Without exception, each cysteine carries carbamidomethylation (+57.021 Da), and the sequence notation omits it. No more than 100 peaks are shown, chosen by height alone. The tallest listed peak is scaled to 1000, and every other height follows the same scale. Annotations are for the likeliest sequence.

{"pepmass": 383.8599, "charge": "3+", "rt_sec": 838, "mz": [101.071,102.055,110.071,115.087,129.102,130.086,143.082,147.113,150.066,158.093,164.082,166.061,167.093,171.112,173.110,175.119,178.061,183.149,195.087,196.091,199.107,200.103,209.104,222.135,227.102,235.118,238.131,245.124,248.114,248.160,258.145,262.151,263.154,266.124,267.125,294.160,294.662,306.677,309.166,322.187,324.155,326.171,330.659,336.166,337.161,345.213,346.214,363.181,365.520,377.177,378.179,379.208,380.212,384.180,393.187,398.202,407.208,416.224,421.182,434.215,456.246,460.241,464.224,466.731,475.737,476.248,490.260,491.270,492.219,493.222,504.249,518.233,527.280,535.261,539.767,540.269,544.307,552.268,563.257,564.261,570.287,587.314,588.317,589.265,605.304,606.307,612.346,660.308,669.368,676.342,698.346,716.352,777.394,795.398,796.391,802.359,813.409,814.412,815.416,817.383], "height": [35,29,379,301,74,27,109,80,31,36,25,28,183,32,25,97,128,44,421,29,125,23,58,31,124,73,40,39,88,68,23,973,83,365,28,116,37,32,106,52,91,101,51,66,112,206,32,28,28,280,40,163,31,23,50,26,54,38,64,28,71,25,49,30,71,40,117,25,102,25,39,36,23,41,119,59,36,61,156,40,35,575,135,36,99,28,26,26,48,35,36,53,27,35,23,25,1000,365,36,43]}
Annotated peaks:
E immonium 102.055
H immonium 110.071
a2 115.087
b2 143.082
y1-NH3 158.093
internal GH-CO 167.093
y1 175.119
internal GH 195.087
internal GH+i 196.091
internal PE-CO 199.107
b3 200.103
internal PE 227.102
internal HP 235.118
y2-NH3 245.124
y2 262.151
y2+i 263.154
internal AGH 266.124
internal AGH+i 267.125
y5(2+) 294.160
y5(2+)+i 294.662
a4 309.166
internal PEP 324.155
internal PLD 326.171
b7(2+) 330.659
b4 337.161
internal AGHP 363.181
y3 377.177
y3+i 378.179
y7-H2O(2+) 398.202
y7(2+) 407.208
internal GHPE 421.182
b5 434.215
y8-H2O(2+) 466.731
y8(2+) 475.737
y4 490.260
y4+i 491.270
y9(2+) 504.249
a6 535.261
y10(2+) 539.767
y10(2+)+i 540.269
internal PEPLD 552.268
b6 563.257
b6+i 564.261
y5-NH3 570.287
y5 587.314
y5+i 588.317
b7 660.308
y6-H2O 698.346
y6 716.352
y7-H2O 795.398
y7-H2O+i 796.391
y7 813.409
y7+i 814.412
y7+2i 815.416
Interpretation: AAGHPEPLDSR
ID confidence: 99%
Chemical formula: C48H76N16O17
Calculated monoisotopic mass: 1148.5574 Da
Precursor error: +0.4 ppm
Cleavages seen: 10 of 10
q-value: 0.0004
Precursor neutral mass: 1148.558 Da

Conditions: Sample details: run type: standard; material: synthetic tryptic peptide pool. Instrument: Orbitrap Fusion ETD, HCD. These are synthetic peptides, not a digest.